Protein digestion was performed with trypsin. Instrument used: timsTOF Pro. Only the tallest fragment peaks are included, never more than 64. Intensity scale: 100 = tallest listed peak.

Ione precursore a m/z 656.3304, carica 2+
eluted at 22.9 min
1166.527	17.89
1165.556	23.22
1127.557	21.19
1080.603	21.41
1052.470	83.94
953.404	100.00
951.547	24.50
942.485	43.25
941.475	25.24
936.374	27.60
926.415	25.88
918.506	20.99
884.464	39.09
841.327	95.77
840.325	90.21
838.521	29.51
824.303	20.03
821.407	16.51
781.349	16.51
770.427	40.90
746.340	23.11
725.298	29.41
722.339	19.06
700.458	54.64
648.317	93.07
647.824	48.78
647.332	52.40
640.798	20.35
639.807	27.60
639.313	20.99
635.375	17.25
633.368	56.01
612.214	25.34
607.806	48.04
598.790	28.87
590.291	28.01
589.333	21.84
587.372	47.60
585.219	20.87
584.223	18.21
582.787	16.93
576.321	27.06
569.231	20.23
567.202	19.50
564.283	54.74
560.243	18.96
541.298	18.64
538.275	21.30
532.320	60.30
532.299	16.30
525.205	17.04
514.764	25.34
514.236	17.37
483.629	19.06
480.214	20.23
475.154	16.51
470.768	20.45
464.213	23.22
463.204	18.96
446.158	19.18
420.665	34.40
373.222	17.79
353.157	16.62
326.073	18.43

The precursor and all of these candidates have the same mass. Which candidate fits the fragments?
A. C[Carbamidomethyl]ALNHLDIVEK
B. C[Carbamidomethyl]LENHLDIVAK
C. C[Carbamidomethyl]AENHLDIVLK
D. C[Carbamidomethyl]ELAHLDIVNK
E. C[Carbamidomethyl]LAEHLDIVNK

Best fit: C

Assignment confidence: confident
Fragment annotation: 420.67 = b7++, 475.15 = b4, 480.21 = internal NHLD, 576.32 = y10++, 584.22 = a5, 587.37 = y5, 612.21 = b5, 647.33 = p-H2O++, 647.82 = p-NH3++, 700.46 = y6, 725.30 = b6, 840.33 = b7, 841.33 = b7 isotope, 936.37 = b8-NH3, 951.55 = y8, 953.40 = b8, 1052.47 = b9, 1080.60 = y9, 1165.56 = b10